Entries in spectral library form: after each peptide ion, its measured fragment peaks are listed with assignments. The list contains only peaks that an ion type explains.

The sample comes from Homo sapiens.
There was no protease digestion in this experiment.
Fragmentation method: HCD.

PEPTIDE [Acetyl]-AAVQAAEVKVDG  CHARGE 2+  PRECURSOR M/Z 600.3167
173.0574 21 y2-H2O+
185.0922 51 b2+
191.0660 26 y2+
256.1650 48 a3+
284.1601 100 b3+
290.1347 17 y3+
412.2189 29 b4+
418.2299 37 y4+
449.7342 16 y9-H2O++
483.2562 48 b5+
508.2745 20 y10++
517.2985 24 y5+
554.2934 26 b6+
683.3344 19 b7+
717.3776 49 y7+
782.4051 15 b8+
788.4150 52 y8+
899.4508 17 y9-NH3+
916.4737 31 y9+
1009.5660 19 b10+
Chance of being right: 0.99

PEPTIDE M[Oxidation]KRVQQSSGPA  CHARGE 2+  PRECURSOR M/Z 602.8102
155.0818 8 internal GP
187.1081 88 y2+
244.1295 37 y3+
276.1383 3 b2+
331.1614 10 y4+
418.1950 11 y5+
432.2408 4 b3+
472.2415 3 b8-H2O++
472.7413 4 b8-H2O++ 13C
481.2473 16 b8++
500.7521 6 b9-H2O++
501.2455 5 b9-NH3++
509.7580 21 b9++
546.2538 9 y6+
549.7761 6 b10-NH3++
558.2846 24 b10++
570.8098 100 p-CH4SO++
593.8040 33 p-H2O++
594.3022 37 p-NH3++
659.3655 8 b5+
787.4265 9 b6+
874.4593 13 b7+
929.4796 4 y9+
954.5098 6 b9-CH4SO+
961.4888 20 b8+
1018.5098 50 b9+
Chance of being right: 0.99

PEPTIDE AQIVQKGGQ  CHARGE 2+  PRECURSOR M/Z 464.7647
130.0502 2 y1-NH3+
147.0768 6 y1+
172.1083 6 a2+
183.0770 31 b2-NH3+
185.1651 4 internal IV-CO
200.1037 100 b2+
204.0979 2 y2+
213.1598 3 internal IV
228.1346 3 internal VQ
257.1611 3 internal QK
261.1198 2 y3+
285.1922 2 a3+
296.1607 2 b3-NH3+
308.6737 2 y6++
313.1878 28 b3+
341.2189 4 internal QIV
365.2165 6 y7++
389.2148 17 y4+
412.2569 6 b4+
429.2469 3 y8++
455.7593 5 p-H2O++
456.2517 8 p-NH3++
469.3133 3 internal IVQK
500.2472 9 y5-NH3+
517.2740 29 y5+
616.3432 62 y6+
712.3999 4 y7-NH3+
729.4279 79 y7+
782.4552 3 b8+
840.4595 6 y8-NH3+
Chance of being right: 0.99

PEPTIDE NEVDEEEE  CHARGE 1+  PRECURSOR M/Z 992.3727
148.0601 12 y1+
216.0990 12 a2+
244.0927 100 b2+
259.0922 38 y2-H2O+
277.1029 23 y2+
343.1613 80 b3+
374.1197 29 internal DEE
388.1343 27 y3-H2O+
406.1455 22 y3+
458.1889 46 b4+
473.1878 29 internal EVDE
503.1629 31 internal DEEE
587.2304 40 b5+
632.2033 15 y5-H2O+
650.2145 31 y5+
699.2458 14 b6-NH3+
716.2737 48 b6+
749.2815 22 y6+
845.3178 41 b7+
Chance of being right: 0.99